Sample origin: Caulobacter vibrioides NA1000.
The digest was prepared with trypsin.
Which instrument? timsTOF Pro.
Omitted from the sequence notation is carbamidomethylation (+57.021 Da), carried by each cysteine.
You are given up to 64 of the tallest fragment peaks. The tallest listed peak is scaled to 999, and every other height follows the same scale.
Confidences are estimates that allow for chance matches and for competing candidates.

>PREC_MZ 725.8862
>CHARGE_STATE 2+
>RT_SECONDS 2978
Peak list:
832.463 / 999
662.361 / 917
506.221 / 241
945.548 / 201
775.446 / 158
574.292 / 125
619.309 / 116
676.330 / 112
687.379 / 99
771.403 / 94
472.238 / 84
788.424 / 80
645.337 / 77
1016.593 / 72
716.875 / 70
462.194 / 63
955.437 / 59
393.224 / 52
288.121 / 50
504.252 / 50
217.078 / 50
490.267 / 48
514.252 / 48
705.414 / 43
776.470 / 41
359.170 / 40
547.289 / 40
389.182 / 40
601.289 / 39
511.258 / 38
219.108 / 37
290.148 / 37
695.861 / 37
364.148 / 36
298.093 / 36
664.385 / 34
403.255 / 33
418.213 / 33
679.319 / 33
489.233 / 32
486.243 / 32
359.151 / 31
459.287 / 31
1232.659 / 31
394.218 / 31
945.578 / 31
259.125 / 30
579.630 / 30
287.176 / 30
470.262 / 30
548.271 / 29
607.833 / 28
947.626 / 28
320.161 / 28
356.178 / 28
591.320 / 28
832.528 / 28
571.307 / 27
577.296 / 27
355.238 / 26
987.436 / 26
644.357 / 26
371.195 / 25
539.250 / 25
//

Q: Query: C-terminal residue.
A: Arginine, symbol R.

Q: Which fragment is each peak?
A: 832.463 is y8 | 662.361 is y6 | 506.221 is b5 | 945.548 is y9 | 775.446 is y7 | 619.309 is b6 | 676.330 is b7 | 771.403 is b8-H2O | 645.337 is y6-NH3 | 1016.593 is y10 | 716.875 is precursor-H2O++ | 393.224 is y3 | 288.121 is int(TDA) | 547.289 is y5-H2O | 601.289 is b6-H2O | 290.148 is int(AFA) | 364.148 is int(FTD) | 1232.659 is y12 | 607.833 is y12-H2O++ | 320.161 is b3 | 644.357 is y6-H2O

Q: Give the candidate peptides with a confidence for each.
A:
#1 AFTDAIGLPTAFAR: confident

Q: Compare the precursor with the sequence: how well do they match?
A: The deviation from the calculated m/z of 725.8881 is -2.6 ppm.

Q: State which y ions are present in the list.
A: y3, y6, y7, y8, y9, y10 and y12.

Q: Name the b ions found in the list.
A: b3, b5, b6 and b7.

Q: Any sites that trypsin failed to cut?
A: None present.